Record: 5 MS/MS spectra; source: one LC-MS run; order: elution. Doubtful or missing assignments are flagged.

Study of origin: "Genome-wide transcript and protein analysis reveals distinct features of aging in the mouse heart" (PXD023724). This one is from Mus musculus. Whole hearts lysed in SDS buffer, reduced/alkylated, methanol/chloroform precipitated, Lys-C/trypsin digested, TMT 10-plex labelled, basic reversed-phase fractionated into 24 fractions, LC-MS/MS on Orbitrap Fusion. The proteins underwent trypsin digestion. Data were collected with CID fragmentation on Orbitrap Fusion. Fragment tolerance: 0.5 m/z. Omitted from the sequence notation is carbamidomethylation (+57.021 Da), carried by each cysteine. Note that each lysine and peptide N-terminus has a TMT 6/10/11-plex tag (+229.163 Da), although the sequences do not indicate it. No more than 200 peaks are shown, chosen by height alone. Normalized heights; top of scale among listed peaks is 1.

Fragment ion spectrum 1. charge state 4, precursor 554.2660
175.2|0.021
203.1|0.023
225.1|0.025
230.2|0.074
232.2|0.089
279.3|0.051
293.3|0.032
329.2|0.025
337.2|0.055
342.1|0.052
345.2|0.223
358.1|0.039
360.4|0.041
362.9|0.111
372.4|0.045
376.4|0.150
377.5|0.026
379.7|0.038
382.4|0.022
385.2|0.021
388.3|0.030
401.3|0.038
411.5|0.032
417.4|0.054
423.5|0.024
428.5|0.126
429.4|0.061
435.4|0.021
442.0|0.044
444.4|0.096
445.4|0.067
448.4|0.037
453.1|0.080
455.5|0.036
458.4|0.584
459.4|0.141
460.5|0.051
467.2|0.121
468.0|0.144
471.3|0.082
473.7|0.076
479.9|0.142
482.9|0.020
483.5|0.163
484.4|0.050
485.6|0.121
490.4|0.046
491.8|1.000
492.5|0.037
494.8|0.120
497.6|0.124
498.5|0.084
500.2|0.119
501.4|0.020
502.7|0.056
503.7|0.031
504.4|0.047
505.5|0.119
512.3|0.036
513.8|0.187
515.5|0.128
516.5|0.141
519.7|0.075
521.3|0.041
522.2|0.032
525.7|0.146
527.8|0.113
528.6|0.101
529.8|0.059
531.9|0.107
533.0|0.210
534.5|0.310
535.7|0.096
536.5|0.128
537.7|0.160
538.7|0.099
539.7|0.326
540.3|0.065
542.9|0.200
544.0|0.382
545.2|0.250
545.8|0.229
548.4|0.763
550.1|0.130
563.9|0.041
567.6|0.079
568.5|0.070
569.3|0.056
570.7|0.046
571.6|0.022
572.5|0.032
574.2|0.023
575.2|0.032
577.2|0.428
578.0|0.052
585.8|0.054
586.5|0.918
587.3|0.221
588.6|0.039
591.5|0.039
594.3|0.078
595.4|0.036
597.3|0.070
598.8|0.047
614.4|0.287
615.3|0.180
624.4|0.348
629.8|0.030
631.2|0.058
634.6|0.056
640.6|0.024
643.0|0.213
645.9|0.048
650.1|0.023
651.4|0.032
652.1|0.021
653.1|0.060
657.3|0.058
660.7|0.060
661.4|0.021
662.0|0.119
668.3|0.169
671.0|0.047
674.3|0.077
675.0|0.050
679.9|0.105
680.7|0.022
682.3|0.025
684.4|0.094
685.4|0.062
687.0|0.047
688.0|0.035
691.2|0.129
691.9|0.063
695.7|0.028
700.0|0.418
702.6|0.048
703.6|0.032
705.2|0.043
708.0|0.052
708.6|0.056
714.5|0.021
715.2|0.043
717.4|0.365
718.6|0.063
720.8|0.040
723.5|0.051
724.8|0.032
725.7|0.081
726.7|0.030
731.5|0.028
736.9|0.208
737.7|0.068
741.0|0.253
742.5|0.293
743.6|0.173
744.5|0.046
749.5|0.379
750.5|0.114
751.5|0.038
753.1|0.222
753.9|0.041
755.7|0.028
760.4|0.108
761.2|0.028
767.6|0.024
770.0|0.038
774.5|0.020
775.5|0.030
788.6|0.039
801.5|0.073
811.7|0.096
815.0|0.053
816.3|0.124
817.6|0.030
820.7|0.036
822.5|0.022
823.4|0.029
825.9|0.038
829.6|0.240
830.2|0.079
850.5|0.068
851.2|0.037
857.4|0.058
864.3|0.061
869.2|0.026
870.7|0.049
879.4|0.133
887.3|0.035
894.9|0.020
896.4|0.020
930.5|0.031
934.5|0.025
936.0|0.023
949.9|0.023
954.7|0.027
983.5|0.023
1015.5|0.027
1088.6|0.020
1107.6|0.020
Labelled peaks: 175.2 y1 +R, 232.2 y2 +G, 345.2 y3 +L, 458.4 y4 +L, 614.4 y6 +GV, 742.5 y7 +Q, 643.0 y11^2, 700.0 y12^2 +N, 749.5 y13^2 +V, 329.2 b1 +V, 515.5 b3 +VS, 586.5 b4 +A, 717.4 b5 +M, 736.9 b11^2, 829.6 b13^2 +QG, 550.1 prec-18^4, 459.4 y4 M+1, 587.3 b4 M+1, 718.6 b5 M+1, 743.6 y7 M+1
Likeliest peptide: VVSAMVNCNDDQGVLLGR and a calcium ion in place of two protons (+37.947 Da), position not fixed by the fragments (confidence 90%)

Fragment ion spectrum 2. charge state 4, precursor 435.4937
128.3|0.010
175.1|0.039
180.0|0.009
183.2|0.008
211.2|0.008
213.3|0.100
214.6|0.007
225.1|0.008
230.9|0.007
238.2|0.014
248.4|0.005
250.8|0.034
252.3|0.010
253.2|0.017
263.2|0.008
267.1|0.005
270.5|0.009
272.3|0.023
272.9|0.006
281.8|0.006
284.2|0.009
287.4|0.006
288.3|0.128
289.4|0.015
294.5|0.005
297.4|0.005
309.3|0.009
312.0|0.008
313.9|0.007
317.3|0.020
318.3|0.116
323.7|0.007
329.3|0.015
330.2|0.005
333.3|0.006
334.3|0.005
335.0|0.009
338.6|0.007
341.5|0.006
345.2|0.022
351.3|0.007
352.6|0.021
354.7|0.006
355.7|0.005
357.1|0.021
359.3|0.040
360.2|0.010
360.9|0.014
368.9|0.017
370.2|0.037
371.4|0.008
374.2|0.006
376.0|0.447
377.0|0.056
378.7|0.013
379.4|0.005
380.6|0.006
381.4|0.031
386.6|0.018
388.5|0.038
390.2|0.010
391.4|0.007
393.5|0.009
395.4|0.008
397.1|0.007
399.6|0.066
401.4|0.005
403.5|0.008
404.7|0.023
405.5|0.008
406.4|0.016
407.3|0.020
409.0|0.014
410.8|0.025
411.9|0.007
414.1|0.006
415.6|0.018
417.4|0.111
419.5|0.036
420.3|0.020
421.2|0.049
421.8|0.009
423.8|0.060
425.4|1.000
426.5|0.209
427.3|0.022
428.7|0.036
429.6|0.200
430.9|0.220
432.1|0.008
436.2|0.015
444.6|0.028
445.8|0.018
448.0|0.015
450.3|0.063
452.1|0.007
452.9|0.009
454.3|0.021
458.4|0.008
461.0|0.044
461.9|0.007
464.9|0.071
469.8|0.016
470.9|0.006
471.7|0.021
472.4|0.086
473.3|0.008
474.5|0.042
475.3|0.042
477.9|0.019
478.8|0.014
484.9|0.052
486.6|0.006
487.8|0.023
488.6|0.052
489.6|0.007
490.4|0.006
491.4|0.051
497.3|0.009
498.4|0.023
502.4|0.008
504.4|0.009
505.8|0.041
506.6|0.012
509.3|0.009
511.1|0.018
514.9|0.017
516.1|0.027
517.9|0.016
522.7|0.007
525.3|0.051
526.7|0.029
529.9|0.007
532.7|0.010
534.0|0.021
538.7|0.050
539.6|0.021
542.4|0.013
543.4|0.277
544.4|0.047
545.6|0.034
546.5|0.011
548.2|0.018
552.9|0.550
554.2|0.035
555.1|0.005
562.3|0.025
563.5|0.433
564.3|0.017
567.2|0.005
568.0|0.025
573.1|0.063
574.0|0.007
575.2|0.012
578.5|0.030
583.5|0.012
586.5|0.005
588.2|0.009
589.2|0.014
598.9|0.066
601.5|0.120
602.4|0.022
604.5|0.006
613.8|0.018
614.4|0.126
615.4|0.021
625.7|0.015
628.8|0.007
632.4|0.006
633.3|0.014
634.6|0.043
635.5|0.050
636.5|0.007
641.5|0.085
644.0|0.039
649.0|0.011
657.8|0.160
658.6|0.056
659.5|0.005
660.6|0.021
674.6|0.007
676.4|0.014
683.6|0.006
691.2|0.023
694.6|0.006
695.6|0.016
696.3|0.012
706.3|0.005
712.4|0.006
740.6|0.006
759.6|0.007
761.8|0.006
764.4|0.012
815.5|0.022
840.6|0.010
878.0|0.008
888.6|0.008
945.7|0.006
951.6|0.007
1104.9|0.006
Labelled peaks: 175.1 y1 +R, 288.3 y2 +L, 425.4 y3 +H, 213.3 y3^2, 635.5 y5 +PL, 318.3 y5^2, 450.3 y7^2 +LE(na), 563.5 y9^2 +PE, 376.0 y9^3, 598.9 y10^2 +A, 634.6 y11^2 +A, 359.3 b1 +E, 472.4 b2 +I, 543.4 b3 +A, 614.4 b4 +A, 552.9 b8^2, 601.5 b9^2 +P, 657.8 b10^2 +L, 417.4 y11-18^3, 360.2 b1 M+1, 426.5 y3 M+1, 473.3 b2 M+1, 544.4 b3 M+1, 615.4 b4 M+1, 636.5 y5 M+1
Likeliest peptide: EIAAPELEPLHLR, carrying a sodium ion in place of a proton (+21.982 Da) at an undetermined site (confidence 90%)

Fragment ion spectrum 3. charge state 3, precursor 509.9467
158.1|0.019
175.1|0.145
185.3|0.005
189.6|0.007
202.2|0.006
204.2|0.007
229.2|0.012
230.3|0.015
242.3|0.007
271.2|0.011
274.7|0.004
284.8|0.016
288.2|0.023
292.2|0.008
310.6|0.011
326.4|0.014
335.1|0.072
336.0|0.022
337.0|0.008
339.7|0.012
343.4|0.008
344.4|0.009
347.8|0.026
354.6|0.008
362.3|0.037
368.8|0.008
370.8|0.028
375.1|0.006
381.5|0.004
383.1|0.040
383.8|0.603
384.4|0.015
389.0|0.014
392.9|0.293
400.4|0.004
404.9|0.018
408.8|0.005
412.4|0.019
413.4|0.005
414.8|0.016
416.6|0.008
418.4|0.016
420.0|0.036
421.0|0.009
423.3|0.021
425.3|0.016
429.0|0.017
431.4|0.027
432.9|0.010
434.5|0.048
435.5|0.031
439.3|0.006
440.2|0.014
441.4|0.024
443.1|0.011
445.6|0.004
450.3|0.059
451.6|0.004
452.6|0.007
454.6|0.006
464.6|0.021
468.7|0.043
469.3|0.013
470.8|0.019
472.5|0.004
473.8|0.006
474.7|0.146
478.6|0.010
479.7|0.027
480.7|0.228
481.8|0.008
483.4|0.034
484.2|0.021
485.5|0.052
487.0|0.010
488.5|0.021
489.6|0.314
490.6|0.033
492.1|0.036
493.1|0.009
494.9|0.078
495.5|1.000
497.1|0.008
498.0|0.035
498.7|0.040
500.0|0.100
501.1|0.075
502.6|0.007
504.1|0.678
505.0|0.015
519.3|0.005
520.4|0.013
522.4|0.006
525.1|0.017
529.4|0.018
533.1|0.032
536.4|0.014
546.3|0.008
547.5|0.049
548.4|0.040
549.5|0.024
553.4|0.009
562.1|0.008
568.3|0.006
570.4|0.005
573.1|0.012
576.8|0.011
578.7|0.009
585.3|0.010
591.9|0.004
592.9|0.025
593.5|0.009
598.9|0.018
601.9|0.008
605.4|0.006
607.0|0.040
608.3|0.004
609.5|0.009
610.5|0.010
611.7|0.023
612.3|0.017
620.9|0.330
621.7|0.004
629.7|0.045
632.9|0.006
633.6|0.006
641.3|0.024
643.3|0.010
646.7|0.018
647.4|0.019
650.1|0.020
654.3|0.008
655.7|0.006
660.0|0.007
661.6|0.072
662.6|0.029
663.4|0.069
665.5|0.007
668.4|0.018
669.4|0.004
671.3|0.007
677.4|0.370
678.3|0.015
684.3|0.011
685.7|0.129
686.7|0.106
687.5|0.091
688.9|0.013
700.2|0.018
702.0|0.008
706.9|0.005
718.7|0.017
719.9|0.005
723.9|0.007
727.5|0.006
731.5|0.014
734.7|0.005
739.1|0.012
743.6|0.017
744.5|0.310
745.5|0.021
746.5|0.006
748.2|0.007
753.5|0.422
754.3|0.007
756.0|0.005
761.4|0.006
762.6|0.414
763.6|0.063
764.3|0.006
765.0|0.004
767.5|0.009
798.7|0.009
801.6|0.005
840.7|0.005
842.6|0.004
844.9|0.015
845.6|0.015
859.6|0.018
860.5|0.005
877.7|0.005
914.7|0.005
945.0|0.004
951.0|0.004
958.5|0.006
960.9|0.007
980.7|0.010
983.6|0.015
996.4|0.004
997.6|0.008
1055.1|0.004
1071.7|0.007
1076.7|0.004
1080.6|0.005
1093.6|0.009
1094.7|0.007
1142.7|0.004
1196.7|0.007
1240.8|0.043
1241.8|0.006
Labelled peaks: 175.1 y1 +R, 288.2 y2 +I, 661.6 y5 +ILF, 762.6 y6 +T, 450.3 y7^2 +D(na), 592.9 y10^2 +SPT, 431.4 b2 +NS, 383.8 b5^2 +PTD(na), 434.5 b6^2 +T, 547.5 b8^2 +IL, 1240.8 b9 +F, 620.9 b9^2, 677.4 b10^2 +I, 504.1 prec-18^3, 662.6 y5 M+1, 763.6 y6 M+1, 1241.8 b9 M+1
Likeliest peptide: NSPTDTILFIR, carrying a sodium ion in place of a proton (+21.982 Da) at an undetermined site (confidence 90%)

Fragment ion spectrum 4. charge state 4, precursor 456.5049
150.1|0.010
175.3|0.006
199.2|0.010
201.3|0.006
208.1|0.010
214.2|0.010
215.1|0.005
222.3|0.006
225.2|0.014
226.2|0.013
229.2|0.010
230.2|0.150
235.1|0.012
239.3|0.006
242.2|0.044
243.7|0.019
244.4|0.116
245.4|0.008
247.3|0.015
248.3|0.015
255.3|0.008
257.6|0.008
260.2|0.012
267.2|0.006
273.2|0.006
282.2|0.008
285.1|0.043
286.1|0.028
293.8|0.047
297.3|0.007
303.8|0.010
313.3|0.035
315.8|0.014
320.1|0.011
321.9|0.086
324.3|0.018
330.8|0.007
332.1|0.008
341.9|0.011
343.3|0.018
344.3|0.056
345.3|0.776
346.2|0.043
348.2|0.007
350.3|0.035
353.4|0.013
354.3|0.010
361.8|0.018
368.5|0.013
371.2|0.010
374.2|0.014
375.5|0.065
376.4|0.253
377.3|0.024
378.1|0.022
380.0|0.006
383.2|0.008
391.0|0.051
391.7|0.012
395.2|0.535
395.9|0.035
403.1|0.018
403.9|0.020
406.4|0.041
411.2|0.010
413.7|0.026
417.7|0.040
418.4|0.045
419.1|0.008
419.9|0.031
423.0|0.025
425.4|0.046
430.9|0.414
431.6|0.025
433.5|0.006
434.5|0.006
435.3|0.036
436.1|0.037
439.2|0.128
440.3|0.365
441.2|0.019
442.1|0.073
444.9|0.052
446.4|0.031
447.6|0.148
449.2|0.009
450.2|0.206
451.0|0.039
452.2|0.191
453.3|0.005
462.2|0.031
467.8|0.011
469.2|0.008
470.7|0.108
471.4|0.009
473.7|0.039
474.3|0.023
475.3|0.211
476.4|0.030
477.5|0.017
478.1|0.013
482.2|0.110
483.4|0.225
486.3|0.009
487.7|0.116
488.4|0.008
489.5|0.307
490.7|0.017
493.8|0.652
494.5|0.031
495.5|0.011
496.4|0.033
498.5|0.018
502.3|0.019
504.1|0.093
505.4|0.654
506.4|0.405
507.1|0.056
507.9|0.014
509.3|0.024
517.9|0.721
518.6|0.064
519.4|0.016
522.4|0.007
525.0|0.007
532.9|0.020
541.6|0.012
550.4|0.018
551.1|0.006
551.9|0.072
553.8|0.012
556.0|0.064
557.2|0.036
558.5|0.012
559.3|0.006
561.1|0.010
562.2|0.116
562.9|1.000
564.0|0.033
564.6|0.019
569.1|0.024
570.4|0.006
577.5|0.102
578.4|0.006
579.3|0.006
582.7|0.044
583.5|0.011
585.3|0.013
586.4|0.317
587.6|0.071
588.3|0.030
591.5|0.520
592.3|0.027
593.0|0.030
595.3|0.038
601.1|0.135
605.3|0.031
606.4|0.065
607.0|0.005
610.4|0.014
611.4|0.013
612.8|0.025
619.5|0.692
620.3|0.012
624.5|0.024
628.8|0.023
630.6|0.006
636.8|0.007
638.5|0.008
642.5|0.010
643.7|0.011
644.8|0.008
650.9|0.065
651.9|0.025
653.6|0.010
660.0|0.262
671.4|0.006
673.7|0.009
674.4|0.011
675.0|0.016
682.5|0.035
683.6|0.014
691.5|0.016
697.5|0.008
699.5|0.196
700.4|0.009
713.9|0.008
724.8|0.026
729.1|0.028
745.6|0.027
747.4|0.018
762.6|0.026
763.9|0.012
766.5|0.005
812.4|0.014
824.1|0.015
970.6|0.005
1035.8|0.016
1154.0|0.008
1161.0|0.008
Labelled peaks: 376.4 y1 +K, 505.4 y2 +E, 321.9 y3^2 +H, 395.2 y4^2 +F, 470.7 y5^2 +E(na), 562.9 y7^2 +LA, 619.5 y8^2 +I, 493.8 y10^3 +LQ, 345.3 b1 +D, 586.4 b3 +LQ, 699.5 b4 +I, 517.9 b7^2 +LAE(na), 591.5 b8^2 +F, 660.0 b9^2 +H, 440.3 b2-18, 682.5 b4-17, 452.2 prec-18^4, 377.3 y1 M+1, 441.2 b2-18 M+1, 587.6 b3 M+1, 683.6 b4-17 M+1, 700.4 b4 M+1
Likeliest peptide: DLQILAEFHEK and a sodium ion in place of a proton (+21.982 Da), position not fixed by the fragments (confidence 90%)

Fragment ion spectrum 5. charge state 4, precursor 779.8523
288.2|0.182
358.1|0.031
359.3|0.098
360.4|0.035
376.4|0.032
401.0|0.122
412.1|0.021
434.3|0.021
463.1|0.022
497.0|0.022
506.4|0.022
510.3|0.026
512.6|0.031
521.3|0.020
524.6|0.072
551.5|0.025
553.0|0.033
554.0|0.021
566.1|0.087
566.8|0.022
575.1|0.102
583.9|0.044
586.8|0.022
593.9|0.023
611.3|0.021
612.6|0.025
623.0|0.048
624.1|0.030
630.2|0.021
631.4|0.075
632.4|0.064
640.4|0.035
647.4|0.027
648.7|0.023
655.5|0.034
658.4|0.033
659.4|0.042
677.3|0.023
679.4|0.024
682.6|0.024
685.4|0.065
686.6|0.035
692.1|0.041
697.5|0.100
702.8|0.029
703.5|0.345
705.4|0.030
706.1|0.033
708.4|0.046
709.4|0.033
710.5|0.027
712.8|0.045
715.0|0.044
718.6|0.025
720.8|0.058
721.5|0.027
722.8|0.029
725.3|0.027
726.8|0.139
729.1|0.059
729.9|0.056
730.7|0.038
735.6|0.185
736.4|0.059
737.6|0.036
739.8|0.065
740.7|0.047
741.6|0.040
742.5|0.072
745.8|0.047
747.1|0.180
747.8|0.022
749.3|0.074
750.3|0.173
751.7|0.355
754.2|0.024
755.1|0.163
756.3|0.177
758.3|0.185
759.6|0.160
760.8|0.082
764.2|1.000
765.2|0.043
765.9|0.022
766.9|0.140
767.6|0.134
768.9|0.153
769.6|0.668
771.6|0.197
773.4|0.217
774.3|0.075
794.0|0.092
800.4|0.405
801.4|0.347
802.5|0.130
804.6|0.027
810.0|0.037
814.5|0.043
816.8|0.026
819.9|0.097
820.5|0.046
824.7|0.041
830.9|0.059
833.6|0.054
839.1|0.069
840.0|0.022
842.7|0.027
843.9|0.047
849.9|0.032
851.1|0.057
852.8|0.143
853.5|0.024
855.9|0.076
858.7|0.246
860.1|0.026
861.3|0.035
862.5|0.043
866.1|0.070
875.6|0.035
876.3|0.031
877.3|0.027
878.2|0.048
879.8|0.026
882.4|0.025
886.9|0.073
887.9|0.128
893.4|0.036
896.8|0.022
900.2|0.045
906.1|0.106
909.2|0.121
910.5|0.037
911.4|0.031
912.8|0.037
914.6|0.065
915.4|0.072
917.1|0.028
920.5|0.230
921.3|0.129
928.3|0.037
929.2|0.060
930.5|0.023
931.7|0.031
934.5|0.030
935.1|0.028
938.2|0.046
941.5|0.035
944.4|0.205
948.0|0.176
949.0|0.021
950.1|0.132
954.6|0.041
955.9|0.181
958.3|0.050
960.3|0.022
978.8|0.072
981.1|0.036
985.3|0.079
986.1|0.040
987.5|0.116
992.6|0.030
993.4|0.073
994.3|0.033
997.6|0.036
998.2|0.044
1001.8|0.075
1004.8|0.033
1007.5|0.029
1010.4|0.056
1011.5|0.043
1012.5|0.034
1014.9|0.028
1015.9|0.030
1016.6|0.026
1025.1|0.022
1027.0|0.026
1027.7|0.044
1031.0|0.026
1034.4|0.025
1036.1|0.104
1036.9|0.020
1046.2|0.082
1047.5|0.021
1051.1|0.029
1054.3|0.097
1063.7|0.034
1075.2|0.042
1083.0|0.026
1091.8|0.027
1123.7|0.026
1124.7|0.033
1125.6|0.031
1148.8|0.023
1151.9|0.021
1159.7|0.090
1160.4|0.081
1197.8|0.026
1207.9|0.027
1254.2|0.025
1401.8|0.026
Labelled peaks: none
Likeliest peptide: none found